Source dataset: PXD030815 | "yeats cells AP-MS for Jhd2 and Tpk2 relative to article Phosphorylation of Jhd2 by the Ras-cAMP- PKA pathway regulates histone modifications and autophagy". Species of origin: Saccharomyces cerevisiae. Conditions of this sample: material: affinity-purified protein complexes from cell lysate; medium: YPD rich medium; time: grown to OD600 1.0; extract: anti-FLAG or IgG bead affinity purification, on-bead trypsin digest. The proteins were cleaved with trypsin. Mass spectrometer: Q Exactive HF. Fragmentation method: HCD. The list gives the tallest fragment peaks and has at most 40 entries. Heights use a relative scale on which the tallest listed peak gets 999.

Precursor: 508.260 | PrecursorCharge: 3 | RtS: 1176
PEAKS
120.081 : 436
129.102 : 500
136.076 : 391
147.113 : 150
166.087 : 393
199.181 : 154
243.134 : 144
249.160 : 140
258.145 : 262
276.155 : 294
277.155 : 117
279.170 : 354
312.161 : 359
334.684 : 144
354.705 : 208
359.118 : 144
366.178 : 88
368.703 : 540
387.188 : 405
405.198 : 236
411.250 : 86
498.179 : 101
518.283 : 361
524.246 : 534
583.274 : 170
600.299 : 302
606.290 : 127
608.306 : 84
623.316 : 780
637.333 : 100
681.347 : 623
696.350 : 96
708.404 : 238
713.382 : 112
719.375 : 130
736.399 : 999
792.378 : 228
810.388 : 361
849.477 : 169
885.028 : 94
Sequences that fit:
- LKDDQLEYLEEK (99%)
PTMs: none
Formula: C67H107N15O25
Matched intensity: 42%
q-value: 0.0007
Order not shown by the fragments: L1-Q5
Peak annotations:
129.102 y1-H2O+
136.076 imm. Y
147.113 y1+
258.145 y2-H2O+
276.155 y2+
359.118 internal-DDQ
387.188 y3-H2O+
405.198 y3+
518.283 y4+
583.274 b5-NH3+
600.299 b5+
681.347 y5+
696.350 b6-NH3+
713.382 b6+
792.378 y6-H2O+
810.388 y6+